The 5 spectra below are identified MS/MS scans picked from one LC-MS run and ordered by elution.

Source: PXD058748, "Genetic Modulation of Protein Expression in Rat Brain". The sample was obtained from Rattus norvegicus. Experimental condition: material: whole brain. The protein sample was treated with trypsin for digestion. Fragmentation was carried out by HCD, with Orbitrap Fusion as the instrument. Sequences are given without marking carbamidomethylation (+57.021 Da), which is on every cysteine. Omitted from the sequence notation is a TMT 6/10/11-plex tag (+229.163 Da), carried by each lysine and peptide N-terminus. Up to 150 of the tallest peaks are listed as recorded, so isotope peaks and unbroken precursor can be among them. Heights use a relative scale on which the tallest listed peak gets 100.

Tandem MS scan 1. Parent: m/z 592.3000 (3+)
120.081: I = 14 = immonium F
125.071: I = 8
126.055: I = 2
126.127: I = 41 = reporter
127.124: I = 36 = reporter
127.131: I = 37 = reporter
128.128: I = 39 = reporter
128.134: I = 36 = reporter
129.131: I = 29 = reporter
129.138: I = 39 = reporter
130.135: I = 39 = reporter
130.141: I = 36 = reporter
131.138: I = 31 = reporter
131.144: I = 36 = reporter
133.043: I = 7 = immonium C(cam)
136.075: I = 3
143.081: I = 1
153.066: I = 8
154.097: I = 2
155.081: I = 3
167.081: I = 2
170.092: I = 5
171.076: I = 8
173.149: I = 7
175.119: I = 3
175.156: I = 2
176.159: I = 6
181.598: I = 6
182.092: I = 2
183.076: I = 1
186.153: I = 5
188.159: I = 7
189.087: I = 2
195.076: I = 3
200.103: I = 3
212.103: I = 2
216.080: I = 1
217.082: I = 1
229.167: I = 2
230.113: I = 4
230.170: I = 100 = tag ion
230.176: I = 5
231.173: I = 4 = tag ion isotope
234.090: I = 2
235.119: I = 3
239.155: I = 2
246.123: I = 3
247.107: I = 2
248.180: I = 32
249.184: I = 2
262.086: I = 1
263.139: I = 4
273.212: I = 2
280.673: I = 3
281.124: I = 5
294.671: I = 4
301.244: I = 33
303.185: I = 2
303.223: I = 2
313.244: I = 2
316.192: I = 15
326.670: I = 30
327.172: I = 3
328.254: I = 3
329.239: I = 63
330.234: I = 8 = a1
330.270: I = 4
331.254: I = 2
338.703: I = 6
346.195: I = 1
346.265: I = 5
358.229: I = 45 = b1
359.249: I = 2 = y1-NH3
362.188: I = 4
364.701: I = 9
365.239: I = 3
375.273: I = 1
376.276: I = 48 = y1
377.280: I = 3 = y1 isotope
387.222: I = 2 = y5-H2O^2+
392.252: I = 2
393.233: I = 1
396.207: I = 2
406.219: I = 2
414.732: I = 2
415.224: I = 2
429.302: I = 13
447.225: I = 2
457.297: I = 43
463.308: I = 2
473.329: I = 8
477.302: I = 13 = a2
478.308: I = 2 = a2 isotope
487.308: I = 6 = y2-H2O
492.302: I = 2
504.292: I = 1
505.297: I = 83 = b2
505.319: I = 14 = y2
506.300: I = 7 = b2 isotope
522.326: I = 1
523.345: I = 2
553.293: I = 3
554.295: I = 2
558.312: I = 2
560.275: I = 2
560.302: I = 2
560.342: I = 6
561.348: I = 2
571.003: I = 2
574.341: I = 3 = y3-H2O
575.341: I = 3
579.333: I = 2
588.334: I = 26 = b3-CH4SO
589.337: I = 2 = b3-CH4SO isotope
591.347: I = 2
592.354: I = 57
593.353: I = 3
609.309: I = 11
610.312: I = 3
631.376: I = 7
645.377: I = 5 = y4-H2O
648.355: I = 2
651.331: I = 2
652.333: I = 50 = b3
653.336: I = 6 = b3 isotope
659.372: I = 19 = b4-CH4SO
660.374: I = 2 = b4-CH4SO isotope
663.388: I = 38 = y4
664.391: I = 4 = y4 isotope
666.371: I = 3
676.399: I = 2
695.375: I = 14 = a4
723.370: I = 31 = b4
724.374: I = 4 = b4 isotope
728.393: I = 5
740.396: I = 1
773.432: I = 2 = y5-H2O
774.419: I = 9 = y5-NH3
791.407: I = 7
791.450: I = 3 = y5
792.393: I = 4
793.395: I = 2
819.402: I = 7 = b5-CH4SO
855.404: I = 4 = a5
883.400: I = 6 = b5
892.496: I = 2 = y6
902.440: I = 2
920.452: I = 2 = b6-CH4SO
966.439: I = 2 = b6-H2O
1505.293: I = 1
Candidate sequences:
#1 QFM[Oxidation]ACTQASEK 0.99
Modified residues: oxidation on M3 | Calculated monoisotopic mass: 1773.8795 Da | Error: -0.8 ppm | Source protein: DCN1-like protein (Dcun1d2, A0A0U1RRP2) | Protein's organism: Rattus norvegicus

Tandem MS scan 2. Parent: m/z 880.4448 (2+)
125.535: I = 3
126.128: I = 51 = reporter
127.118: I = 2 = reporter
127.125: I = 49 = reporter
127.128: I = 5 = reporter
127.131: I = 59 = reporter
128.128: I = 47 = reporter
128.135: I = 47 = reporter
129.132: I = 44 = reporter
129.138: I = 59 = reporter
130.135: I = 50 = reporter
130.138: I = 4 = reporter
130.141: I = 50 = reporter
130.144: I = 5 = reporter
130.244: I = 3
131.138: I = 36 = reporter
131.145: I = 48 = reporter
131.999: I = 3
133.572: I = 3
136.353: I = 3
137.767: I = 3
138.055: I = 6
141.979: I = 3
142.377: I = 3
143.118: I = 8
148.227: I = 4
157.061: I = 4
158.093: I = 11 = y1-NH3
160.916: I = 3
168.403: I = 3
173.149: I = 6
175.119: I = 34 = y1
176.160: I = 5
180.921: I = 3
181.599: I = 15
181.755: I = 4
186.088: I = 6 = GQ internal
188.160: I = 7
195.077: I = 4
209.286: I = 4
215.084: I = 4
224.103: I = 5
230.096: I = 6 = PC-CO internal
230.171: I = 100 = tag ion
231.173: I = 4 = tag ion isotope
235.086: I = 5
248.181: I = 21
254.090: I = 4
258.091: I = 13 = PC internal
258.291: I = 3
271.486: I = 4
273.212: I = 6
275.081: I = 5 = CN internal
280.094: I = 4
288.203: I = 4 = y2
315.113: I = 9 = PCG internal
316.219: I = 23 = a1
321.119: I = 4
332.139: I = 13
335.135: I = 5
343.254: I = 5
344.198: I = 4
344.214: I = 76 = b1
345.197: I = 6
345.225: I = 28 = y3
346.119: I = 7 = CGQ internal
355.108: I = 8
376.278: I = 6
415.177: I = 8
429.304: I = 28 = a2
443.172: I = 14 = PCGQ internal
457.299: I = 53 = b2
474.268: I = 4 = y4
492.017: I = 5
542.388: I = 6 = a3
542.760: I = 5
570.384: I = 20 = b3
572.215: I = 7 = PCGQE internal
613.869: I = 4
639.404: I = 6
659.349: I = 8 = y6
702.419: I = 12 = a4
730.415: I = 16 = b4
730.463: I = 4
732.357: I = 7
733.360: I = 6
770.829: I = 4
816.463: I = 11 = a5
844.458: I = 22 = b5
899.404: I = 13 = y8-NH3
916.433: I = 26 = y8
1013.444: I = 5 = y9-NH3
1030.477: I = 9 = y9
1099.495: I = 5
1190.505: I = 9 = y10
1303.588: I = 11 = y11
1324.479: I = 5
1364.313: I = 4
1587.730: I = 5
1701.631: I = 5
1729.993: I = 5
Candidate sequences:
#1 NLLCNPCGQEGLR 0.99
Modified residues: only the fixed ones | Calculated monoisotopic mass: 1758.8708 Da | Error: +2.4 ppm

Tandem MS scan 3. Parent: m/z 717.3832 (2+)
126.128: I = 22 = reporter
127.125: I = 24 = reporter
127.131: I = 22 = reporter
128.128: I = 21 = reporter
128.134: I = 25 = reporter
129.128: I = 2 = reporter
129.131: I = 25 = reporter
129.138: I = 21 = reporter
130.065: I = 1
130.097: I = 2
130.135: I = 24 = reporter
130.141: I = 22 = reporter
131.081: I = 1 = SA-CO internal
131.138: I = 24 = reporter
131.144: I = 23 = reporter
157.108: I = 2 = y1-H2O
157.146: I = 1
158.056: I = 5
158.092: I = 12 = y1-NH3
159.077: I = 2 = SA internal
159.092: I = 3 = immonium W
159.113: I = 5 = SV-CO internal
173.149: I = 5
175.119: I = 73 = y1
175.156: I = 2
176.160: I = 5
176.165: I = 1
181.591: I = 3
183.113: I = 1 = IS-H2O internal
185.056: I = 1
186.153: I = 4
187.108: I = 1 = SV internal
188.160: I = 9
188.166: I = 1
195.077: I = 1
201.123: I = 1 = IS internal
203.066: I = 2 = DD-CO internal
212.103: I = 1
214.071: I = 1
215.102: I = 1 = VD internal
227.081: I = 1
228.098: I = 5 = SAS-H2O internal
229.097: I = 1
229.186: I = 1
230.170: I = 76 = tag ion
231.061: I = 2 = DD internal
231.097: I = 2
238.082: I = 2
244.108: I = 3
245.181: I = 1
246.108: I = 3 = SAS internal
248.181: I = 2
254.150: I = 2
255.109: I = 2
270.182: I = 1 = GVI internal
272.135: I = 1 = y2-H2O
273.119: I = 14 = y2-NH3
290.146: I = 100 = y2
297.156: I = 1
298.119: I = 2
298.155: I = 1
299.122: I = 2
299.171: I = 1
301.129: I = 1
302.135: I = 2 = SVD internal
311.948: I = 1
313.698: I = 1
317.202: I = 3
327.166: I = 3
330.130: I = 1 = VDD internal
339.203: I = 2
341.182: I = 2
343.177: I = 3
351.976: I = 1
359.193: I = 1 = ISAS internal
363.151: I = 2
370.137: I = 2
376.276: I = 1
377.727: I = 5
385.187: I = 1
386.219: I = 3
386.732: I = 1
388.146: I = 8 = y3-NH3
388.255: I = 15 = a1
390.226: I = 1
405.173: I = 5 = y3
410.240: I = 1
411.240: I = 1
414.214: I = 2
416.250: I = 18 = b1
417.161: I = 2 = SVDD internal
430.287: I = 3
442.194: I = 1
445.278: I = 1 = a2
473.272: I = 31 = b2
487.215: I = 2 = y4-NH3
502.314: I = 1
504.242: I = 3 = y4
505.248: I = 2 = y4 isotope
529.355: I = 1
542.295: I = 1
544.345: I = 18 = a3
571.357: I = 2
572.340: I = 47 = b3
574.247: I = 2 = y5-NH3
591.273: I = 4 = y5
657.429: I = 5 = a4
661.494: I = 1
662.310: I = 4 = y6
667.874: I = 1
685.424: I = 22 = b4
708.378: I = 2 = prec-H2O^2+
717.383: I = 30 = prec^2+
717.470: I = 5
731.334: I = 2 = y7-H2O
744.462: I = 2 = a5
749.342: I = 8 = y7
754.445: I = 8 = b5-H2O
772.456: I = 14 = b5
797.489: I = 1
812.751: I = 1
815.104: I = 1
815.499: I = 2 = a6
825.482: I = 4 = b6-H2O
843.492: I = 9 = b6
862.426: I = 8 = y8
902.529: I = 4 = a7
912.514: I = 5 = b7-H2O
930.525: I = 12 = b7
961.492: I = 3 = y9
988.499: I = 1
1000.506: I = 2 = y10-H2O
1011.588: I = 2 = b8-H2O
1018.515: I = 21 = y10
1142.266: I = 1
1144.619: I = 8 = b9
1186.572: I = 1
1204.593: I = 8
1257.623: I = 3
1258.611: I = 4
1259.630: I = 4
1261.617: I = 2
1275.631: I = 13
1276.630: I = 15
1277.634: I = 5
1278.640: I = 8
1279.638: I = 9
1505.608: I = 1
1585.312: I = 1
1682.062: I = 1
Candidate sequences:
#1 WGVISASVDDR 0.99
Modified residues: only the fixed ones | Calculated monoisotopic mass: 1432.7513 Da | Error: +0.4 ppm | Source protein: Glutamate--cysteine ligase catalytic subunit (Gclc, P19468) | Protein's organism: Rattus norvegicus

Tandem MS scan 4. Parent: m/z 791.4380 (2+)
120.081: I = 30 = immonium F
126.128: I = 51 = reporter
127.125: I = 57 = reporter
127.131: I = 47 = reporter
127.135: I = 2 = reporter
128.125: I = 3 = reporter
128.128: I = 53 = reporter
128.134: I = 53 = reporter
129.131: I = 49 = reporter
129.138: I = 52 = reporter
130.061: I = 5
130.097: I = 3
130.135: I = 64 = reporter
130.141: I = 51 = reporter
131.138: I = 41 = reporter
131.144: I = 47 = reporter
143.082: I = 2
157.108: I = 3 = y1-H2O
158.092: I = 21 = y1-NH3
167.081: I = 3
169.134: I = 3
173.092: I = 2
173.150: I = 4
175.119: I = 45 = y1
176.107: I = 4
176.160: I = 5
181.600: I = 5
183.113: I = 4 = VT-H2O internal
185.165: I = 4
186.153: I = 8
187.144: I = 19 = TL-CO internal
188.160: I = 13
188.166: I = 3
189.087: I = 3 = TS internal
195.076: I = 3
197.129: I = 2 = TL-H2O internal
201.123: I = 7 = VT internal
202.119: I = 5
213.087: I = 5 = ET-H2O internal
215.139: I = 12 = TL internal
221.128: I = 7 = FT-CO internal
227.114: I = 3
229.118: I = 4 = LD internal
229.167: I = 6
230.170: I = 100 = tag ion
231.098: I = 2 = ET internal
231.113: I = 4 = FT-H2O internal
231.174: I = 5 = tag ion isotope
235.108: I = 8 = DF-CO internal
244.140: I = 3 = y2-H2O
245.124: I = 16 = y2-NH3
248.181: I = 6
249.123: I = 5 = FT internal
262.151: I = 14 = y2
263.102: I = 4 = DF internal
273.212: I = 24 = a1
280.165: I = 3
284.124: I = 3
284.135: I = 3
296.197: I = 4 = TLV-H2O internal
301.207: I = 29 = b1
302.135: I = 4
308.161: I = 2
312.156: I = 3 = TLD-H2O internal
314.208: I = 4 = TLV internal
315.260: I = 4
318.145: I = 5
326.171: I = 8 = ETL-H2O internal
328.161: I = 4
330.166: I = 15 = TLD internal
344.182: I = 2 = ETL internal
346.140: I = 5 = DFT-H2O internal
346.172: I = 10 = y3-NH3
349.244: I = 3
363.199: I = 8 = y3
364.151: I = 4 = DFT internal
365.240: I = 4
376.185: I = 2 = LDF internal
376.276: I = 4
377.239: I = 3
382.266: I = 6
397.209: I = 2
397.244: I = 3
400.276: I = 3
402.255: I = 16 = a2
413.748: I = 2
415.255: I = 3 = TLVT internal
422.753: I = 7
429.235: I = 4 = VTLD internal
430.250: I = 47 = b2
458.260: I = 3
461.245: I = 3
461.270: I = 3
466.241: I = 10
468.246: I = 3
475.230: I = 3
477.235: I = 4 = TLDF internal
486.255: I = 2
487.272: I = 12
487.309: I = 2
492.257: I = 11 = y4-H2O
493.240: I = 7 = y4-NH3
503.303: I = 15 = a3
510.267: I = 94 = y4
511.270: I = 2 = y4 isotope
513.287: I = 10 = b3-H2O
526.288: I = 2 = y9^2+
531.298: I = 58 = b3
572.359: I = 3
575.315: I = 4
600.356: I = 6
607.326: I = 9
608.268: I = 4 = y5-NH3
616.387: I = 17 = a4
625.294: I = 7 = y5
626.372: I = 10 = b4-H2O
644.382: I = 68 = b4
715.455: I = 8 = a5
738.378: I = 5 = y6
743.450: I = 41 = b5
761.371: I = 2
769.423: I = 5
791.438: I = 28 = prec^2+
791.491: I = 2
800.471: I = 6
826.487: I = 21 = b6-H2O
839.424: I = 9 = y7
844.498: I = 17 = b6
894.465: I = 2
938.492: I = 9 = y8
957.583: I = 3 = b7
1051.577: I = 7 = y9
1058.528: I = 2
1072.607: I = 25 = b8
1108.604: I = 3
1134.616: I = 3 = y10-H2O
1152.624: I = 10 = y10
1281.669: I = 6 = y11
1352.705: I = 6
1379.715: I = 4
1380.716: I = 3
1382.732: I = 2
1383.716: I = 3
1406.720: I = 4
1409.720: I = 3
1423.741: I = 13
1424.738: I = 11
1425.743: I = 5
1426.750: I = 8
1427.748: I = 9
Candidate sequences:
#1 AETLVTLDFTSR 0.99
Modified residues: only the fixed ones | Calculated monoisotopic mass: 1580.8613 Da | Error: +0.1 ppm | Source protein: Lethal(2) giant larvae protein homolog 1 (Llgl1, Q8K4K5) | Protein's organism: Rattus norvegicus

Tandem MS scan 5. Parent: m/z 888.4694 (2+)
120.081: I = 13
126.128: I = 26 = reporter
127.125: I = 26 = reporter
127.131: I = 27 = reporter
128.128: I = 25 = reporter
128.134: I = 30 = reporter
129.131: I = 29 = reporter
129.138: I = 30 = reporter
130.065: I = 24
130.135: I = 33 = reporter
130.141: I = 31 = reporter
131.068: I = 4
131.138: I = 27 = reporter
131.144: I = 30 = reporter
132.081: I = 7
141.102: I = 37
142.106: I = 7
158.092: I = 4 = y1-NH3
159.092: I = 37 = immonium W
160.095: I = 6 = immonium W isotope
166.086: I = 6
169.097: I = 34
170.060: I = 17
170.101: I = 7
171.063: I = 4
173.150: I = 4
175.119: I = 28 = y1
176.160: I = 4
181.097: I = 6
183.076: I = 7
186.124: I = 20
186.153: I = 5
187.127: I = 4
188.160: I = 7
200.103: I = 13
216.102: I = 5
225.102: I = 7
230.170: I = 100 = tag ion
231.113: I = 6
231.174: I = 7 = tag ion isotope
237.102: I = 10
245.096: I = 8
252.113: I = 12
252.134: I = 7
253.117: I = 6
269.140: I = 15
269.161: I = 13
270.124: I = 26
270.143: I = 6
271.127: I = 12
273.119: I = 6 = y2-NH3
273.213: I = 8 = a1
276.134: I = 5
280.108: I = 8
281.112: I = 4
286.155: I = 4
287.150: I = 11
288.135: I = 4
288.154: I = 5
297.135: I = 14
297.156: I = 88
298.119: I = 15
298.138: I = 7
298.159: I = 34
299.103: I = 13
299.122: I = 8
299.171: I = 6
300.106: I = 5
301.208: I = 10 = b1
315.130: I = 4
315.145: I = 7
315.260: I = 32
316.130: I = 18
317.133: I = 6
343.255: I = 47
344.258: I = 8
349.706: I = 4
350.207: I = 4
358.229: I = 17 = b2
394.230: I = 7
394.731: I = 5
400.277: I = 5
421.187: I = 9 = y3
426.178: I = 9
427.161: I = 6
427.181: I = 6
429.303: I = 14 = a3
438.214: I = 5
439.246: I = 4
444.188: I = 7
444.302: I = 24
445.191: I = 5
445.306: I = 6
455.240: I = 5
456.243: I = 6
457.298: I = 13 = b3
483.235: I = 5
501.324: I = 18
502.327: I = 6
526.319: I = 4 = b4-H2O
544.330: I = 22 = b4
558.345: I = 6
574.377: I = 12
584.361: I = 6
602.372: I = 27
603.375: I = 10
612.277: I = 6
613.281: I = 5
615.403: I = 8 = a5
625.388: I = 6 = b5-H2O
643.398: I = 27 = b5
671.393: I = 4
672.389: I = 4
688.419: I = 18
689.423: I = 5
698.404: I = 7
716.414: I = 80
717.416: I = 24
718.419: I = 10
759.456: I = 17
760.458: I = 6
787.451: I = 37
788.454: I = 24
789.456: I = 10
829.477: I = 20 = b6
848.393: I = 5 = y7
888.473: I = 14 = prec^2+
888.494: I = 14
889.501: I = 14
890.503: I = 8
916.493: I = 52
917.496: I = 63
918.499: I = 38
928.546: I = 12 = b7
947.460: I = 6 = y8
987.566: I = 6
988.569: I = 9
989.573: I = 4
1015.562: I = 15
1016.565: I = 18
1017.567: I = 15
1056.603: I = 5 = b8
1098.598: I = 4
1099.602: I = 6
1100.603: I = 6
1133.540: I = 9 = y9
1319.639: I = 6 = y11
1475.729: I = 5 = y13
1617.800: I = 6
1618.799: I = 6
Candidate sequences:
#1 AGVSVWVQAVEMDR 0.99
Modified residues: only the fixed ones | Calculated monoisotopic mass: 1774.9239 Da | Error: +0.2 ppm | Source protein: StAR-related lipid transfer domain containing 10 (Stard10, Q5BJN1) | Protein's organism: Rattus norvegicus